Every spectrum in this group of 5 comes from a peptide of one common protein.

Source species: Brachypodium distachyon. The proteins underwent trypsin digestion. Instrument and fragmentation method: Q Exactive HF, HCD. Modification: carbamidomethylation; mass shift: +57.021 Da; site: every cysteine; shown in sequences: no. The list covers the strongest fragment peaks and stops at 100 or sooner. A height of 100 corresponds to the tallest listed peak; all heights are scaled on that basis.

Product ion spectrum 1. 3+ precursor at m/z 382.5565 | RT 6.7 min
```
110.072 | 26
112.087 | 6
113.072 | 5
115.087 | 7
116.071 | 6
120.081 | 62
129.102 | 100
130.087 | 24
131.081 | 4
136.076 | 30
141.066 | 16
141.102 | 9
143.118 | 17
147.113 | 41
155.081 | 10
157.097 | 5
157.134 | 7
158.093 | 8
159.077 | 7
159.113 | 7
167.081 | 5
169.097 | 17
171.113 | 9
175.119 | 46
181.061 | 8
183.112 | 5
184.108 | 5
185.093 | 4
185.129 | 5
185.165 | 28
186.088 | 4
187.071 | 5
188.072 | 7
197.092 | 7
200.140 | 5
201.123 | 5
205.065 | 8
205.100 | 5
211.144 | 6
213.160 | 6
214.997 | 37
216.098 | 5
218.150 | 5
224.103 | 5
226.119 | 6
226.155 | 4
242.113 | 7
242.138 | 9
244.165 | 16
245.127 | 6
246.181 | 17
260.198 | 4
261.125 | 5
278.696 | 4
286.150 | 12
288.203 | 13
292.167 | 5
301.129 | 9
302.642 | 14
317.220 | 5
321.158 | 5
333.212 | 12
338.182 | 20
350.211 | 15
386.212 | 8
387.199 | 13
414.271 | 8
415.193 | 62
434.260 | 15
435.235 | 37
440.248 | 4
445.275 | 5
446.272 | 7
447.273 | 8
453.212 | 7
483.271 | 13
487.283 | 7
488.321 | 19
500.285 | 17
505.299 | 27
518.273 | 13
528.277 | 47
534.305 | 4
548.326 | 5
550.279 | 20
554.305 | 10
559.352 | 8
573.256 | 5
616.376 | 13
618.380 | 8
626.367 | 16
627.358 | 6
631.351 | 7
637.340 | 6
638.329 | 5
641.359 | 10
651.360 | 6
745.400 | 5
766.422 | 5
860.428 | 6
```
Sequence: REEILATSVK
Confidence: almost certain, 99%
Annotated peaks: 147.113 (y1 +K) | 246.181 (y2 +V) | 333.212 (y3 +S) | 434.260 (y4 +T) | 505.299 (y5 +A) | 618.380 (y6 +L) | 286.150 (b2 +RE) | 415.193 (b3 +E) | 528.277 (b4 +I) | 641.359 (b5 +L) | 129.102 (y1-H2O) | 130.087 (y1-NH3) | 487.283 (y5-H2O) | 387.199 (a3) | 500.285 (a4) | 112.087 (immonium R-NH3)

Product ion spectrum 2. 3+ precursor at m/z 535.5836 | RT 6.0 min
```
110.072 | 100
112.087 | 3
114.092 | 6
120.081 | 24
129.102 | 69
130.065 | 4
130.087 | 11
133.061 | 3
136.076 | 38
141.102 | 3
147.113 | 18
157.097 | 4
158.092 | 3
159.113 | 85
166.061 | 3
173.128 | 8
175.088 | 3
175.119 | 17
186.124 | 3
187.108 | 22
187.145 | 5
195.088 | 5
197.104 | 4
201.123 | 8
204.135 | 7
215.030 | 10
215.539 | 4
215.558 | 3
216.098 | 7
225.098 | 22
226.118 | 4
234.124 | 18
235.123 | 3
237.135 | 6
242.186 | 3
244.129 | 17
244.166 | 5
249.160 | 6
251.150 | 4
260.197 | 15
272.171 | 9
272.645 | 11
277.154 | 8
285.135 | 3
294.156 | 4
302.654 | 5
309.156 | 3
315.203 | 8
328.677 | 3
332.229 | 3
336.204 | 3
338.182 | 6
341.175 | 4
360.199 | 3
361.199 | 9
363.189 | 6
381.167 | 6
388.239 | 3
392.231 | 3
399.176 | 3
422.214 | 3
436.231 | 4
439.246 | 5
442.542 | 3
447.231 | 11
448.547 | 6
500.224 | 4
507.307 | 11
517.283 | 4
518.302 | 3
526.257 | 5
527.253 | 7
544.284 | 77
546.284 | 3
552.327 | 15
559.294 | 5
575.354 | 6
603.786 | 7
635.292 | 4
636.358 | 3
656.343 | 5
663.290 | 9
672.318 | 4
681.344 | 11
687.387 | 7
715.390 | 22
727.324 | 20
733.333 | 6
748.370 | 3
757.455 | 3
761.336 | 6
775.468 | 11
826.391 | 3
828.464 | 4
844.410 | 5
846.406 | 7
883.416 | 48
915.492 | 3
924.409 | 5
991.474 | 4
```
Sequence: NFHSQFYHPSNAR
Confidence: almost certain, 99%
Annotated peaks: 175.119 (y1 +R) | 360.199 (y3 +NA) | 447.231 (y4 +S) | 544.284 (y5 +P) | 272.645 (y5++) | 681.344 (y6 +H) | 341.175 (y6++) | 844.410 (y7 +Y) | 991.474 (y8 +F) | 603.786 (y10++ +SQ) | 672.318 (y11++ +H) | 448.547 (y11+++) | 399.176 (b3 +NFH) | 761.336 (b6 +SQF) | 381.167 (b6++) | 924.409 (b7 +Y) | 158.092 (y1-NH3) | 527.253 (y5-NH3) | 826.391 (y7-H2O) | 234.124 (a2) | 500.224 (FHSQ internal) | 110.072 (immonium H) | 112.087 (immonium R-NH3) | 120.081 (immonium F) | 136.076 (immonium Y)

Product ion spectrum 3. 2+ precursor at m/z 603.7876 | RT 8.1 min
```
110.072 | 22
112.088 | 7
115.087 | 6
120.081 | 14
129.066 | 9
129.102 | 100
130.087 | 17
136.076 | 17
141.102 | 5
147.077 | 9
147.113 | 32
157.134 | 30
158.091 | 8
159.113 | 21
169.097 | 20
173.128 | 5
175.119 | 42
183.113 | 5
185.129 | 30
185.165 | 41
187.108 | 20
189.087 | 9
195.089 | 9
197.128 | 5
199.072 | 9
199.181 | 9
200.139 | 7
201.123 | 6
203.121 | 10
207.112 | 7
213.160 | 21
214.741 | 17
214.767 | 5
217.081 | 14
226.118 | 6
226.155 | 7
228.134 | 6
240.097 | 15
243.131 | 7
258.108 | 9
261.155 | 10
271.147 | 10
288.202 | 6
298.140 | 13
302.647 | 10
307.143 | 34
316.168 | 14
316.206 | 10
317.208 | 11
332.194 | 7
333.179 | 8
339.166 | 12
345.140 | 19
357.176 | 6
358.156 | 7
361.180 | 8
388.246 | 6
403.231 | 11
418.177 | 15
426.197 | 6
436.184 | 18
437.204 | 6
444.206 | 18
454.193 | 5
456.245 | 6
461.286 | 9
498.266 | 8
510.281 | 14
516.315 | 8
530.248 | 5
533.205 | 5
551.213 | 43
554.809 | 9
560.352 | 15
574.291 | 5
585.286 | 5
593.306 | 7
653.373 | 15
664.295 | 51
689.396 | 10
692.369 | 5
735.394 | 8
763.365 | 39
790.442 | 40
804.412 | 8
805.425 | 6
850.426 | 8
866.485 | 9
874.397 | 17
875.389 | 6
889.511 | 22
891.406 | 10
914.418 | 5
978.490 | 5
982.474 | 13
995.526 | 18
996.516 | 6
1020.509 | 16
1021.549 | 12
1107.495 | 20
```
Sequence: VSEQVIDECK
Confidence: almost certain, 99%
Annotated peaks: 147.113 (y1 +K) | 307.143 (y2 +C) | 436.184 (y3 +E) | 551.213 (y4 +D) | 664.295 (y5 +I) | 763.365 (y6 +V) | 1107.495 (y9 +SEQ) | 187.108 (b2 +VS) | 444.206 (b4 +EQ) | 129.102 (y1-H2O) | 130.087 (y1-NH3) | 418.177 (y3-H2O) | 533.205 (y4-H2O) | 874.397 (y7-NH3) | 437.204 (y7-H2O++) | 169.097 (b2-H2O) | 298.140 (b3-H2O) | 426.197 (b4-H2O) | 159.113 (a2) | 339.166 (EQV-H2O internal) | 345.140 (SEQ internal) | 357.176 (EQV internal) | 456.245 (QVID internal)

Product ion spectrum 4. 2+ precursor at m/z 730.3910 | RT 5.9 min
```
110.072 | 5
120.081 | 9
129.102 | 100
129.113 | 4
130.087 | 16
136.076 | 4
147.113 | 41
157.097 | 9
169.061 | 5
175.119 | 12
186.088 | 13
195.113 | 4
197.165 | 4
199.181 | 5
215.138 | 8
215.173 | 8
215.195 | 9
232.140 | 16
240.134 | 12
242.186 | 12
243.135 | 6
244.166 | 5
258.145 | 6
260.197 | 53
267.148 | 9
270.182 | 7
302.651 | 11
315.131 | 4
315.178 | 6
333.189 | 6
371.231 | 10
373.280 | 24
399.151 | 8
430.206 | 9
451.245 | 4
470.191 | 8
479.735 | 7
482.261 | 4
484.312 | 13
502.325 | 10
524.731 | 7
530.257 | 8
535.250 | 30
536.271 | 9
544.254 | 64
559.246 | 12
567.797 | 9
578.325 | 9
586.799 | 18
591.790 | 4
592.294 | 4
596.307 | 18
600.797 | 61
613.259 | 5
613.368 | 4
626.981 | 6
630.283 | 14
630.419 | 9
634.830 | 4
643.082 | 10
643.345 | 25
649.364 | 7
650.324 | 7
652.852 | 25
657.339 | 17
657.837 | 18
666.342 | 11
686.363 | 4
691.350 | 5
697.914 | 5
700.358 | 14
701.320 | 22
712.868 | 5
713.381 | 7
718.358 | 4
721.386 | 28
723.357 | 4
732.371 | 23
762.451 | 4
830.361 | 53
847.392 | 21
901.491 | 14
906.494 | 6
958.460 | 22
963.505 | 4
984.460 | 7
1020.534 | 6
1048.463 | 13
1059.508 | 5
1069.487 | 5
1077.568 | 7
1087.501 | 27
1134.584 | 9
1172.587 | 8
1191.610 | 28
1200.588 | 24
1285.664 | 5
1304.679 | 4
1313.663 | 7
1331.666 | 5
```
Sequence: ASRDEAAEKEILK
Confidence: almost certain, 99%
Annotated peaks: 147.113 (y1 +K) | 260.197 (y2 +L) | 373.280 (y3 +I) | 502.325 (y4 +E) | 630.419 (y5 +K) | 315.178 (b3 +ASR) | 430.206 (b4 +D) | 559.246 (b5 +E) | 630.283 (b6 +A) | 701.320 (b7 +A) | 830.361 (b8 +E) | 958.460 (b9 +K) | 479.735 (b9++) | 1087.501 (b10 +E) | 544.254 (b10++) | 1200.588 (b11 +I) | 600.797 (b11++) | 1313.663 (b12 +L) | 657.339 (b12++) | 129.102 (y1-H2O) | 130.087 (y1-NH3) | 242.186 (y2-H2O) | 484.312 (y4-H2O) | 371.231 (y6-H2O++) | 686.363 (y12-NH3++) | 613.259 (b6-NH3) | 1069.487 (b10-H2O) | 535.250 (b10-H2O++) | 591.790 (b11-H2O++) | 1059.508 (a10) | 1172.587 (a11) | 721.386 (precursor-H2O++) | 215.138 (EI-CO internal) | 240.134 (EK-H2O internal) | 243.135 (EI internal) | 258.145 (EK internal) | 129.113 (immonium R) | 592.294 (b11-H2O++ iso1) | 657.837 (b12++ iso1)

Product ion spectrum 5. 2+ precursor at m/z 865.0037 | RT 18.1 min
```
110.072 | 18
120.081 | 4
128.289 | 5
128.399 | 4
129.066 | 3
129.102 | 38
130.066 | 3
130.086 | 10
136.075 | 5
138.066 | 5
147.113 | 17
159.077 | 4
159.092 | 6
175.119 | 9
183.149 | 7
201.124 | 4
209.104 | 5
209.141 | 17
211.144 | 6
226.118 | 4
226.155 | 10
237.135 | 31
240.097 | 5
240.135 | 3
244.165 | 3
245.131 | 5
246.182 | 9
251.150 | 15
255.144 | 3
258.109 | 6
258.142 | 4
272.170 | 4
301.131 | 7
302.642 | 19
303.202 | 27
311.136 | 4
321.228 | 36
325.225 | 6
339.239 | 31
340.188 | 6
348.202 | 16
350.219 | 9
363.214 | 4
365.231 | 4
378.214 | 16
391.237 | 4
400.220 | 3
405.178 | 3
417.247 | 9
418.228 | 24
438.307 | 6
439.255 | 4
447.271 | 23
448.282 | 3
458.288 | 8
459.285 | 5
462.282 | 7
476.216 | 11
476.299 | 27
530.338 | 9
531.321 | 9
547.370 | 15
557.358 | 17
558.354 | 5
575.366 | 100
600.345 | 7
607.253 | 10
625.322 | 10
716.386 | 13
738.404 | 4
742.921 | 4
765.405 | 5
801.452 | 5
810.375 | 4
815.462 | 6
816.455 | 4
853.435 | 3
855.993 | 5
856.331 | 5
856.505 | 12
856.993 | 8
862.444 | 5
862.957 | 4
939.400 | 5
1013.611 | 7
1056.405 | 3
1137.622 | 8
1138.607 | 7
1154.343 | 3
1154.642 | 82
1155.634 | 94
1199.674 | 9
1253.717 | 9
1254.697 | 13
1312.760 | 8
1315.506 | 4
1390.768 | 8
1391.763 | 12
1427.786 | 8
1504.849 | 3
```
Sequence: KPIHVPIEVGEINGVK
Confidence: almost certain, 99%
Annotated peaks: 147.113 (y1 +K) | 246.182 (y2 +V) | 303.202 (y3 +G) | 417.247 (y4 +N) | 530.338 (y5 +I) | 716.386 (y7 +GE) | 815.462 (y8 +V) | 1154.642 (y11 +PIE) | 1253.717 (y12 +V) | 1390.768 (y13 +H) | 226.155 (b2 +KP) | 339.239 (b3 +I) | 476.299 (b4 +H) | 575.366 (b5 +V) | 1013.611 (b9) | 1199.674 (b11 +GE) | 600.345 (b11++) | 1312.760 (b12 +I) | 129.102 (y1-H2O) | 130.086 (y1-NH3) | 400.220 (y4-NH3) | 1137.622 (y11-NH3) | 321.228 (b3-H2O) | 458.288 (b4-H2O) | 557.358 (b5-H2O) | 547.370 (a5) | 855.993 (precursor-H2O++) | 183.149 (PI-CO internal) | 209.141 (HV-CO internal) | 211.144 (PI internal) | 237.135 (HV internal) | 251.150 (IH internal) | 340.188 (PIE internal) | 348.202 (PIH internal) | 350.219 (IHV internal) | 439.255 (VPIE internal) | 447.271 (PIHV internal) | 625.322 (PIEVGE internal) | 110.072 (immonium H) | 1391.763 (y13 iso1)

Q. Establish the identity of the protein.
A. Peptidase M16C associated domain-containing protein (LOC100836872, I1IEX5).

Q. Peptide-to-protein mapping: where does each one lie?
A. VSEQVIDECK (113-122), NFHSQFYHPSNAR (312-324), ASRDEAAEKEILK (576-588), KPIHVPIEVGEINGVK (636-651), REEILATSVK (1030-1039).

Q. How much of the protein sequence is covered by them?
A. 62 of 1083 residues, which is 6%.